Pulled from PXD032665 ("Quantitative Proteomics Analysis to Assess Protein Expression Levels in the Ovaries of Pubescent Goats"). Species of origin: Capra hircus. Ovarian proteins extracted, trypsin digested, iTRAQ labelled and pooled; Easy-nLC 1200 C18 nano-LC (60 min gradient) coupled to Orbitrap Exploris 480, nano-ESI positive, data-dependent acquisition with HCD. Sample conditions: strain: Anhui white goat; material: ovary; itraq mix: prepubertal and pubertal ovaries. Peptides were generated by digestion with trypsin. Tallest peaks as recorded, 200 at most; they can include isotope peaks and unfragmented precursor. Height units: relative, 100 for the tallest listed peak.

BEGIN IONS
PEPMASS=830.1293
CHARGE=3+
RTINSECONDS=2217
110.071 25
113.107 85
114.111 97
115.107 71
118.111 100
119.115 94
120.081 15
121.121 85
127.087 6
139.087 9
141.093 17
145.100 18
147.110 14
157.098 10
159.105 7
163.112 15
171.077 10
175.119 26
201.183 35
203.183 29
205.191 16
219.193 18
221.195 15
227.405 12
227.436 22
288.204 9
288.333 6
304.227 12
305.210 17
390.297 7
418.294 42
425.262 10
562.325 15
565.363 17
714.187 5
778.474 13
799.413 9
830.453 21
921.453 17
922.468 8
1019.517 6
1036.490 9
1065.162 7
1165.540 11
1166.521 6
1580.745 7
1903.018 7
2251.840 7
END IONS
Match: [iTRAQ8plex]-LFVGGIK[iTRAQ8plex]EDTEEHHLR
Match confidence: 0.50
Runners-up: [iTRAQ8plex]-IFVGGIK[iTRAQ8plex]EDTEEHHLR 0.50
Precursor neutral mass: 2487.366 Da
Fragment assignments for the first candidate: Imm-H 110.071 | tag reporter 113.107 | tag reporter 114.111 | tag reporter 115.107 | tag reporter 118.111 | tag reporter 119.115 | tag reporter 121.121 | y1+ 175.119 | y2+ 288.204 | intact tag 305.210 | a1+ 390.297 | b1+ 418.294 | y3+ 425.262 | y4+ 562.325 | b2+ 565.363 | b5+ 778.474 | y10++ 799.413 | y7+ 921.453 | y8+ 1036.490 | y9+ 1165.540